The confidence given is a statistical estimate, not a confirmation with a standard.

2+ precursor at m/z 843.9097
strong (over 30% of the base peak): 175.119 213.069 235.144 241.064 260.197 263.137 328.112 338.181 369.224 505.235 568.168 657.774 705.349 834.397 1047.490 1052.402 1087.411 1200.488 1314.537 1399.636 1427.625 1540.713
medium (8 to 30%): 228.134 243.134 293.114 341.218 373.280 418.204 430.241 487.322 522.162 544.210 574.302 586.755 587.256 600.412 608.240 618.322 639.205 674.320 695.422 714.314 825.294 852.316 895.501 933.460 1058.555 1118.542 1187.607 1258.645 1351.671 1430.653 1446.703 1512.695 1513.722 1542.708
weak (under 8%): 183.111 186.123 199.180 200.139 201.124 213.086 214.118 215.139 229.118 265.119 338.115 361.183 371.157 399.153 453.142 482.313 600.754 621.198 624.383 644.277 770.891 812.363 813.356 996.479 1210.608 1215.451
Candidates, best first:
1. VYYDRDC(+57.02)DINLIK (0.99)
Elemental formula: C74H115N19O24S
Theoretical neutral mass: 1685.8083 Da
Precursor mass error: -2.0 ppm
Backbone bonds with an ion: 7 of 12
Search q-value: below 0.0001
Protein's organism: Ruegeria pomeroyi
Measured neutral mass: 1685.805 Da
Order taken from the database: V1-Y2, Y3-D6, C7-D8
Explained peaks: 260.197 -> y2, 373.280 -> y3, 487.322 -> y4, 600.412 -> y5, 263.137 -> b2, 812.363 -> b6, 1087.411 -> b8, 544.210 -> b8^2, 1200.488 -> b9, 600.754 -> b9^2, 1314.537 -> b10, 657.774 -> b10^2, 1427.625 -> b11, 714.314 -> b11^2, 1540.713 -> b12, 235.144 -> a2, 1399.636 -> a11, 341.218 -> int INL

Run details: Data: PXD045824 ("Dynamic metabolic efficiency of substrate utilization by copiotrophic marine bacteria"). The study's record names Alteromonas macleodii and Ruegeria pomeroyi DSS-3. Enzyme used for proteolysis: trypsin. Instrument: Orbitrap Fusion.